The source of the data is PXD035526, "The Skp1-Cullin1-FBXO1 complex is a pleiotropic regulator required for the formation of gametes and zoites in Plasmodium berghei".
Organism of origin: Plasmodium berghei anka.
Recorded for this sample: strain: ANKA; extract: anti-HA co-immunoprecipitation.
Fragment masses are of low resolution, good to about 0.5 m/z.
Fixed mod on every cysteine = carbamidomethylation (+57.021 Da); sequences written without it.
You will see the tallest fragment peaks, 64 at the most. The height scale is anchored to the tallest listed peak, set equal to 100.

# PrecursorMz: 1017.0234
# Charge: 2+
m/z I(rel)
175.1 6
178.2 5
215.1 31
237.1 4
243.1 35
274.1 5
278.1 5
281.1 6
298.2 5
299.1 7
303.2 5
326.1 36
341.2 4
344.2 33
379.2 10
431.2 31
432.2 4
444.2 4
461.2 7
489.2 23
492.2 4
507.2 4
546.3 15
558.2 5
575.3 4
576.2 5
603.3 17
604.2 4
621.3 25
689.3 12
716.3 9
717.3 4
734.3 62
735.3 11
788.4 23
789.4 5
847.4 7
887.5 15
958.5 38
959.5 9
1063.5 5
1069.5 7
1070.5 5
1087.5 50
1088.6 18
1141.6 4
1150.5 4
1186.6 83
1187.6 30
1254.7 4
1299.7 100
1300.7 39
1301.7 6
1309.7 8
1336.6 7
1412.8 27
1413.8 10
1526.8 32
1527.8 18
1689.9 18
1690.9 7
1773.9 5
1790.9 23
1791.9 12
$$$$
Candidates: unassigned